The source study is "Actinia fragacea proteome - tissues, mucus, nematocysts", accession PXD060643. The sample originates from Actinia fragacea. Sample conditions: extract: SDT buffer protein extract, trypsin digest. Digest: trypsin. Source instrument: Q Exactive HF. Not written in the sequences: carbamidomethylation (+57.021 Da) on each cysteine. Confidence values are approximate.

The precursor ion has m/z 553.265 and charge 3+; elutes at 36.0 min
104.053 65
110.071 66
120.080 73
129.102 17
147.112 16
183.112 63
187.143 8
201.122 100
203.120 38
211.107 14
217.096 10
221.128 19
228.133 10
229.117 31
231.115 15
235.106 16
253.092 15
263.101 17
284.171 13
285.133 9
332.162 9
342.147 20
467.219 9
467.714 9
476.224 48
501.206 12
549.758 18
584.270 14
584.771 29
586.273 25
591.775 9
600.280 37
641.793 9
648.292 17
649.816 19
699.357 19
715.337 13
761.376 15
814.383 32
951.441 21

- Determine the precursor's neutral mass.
  Neutral mass = 3 × (m/z − 1.00728) = 1656.773 Da.

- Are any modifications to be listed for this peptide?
  No modification to report.

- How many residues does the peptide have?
  Residue count: 14.

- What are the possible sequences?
  * EVMVTFHDIGMNHK | 99%

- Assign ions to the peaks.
  147.112: y1; 284.171: y2; 586.273: y5; 699.357: y6; 814.383: y7; 951.441: y8; 476.224: y8²⁺; 549.758: y9²⁺; 600.280: y10²⁺; 649.816: y11²⁺; 715.337: y12²⁺; 229.117: b2; 129.102: y1-H2O; 467.219: y8-H2O²⁺; 467.714: y8-NH3²⁺; 211.107: b2-H2O; 342.147: b3-H2O; 201.122: a2; 332.162: a3; 203.120: VM-CO internal; 231.115: VM internal; 253.092: HD internal; 285.133: FH internal; 501.206: TFHD internal; 104.053: Imm-M; 110.071: Imm-H; 120.080: Imm-F

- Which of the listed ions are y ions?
  y1, y2, y5, y6, y7, y8, y9, y10, y11 and y12.

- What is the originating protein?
  Uncharacterized protein ZK1073.1-like (LOC116302426, A0A6P8IKT5, Actinia tenebrosa), residues 38 to 51.

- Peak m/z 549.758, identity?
  m/z 549.758 is y9²⁺: the last 9 residues (FHDIGMNHK), charge 2+.